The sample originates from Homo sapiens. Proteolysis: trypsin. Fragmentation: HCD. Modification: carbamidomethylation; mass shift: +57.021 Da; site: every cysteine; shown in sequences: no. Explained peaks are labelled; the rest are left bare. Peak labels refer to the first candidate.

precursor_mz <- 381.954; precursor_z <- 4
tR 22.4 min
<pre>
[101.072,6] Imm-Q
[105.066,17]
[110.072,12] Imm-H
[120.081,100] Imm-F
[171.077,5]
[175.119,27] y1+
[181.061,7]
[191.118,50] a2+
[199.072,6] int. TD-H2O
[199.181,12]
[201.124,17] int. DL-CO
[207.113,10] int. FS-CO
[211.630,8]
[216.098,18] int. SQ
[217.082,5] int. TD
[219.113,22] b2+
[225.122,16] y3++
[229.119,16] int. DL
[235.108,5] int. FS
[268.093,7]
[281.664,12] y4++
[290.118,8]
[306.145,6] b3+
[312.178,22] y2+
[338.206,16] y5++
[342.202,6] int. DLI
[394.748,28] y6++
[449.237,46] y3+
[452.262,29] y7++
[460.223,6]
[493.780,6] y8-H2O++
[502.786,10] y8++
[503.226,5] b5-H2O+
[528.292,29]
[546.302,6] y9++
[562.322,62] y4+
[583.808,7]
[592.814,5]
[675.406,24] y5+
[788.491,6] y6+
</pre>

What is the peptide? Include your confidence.
AFSQSTDLIIHHR
Est. probability: 99%

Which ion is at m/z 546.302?
The signal at m/z 546.302 is annotated y9++: the last 9 residues (STDLIIHHR), charge 2+.

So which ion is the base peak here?
The ion Imm-F accounts for m/z 120.081: the immonium ion of phenylalanine.

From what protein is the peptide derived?
Zinc finger protein 594 (ZNF594, Q96JF6), residues 247 to 259.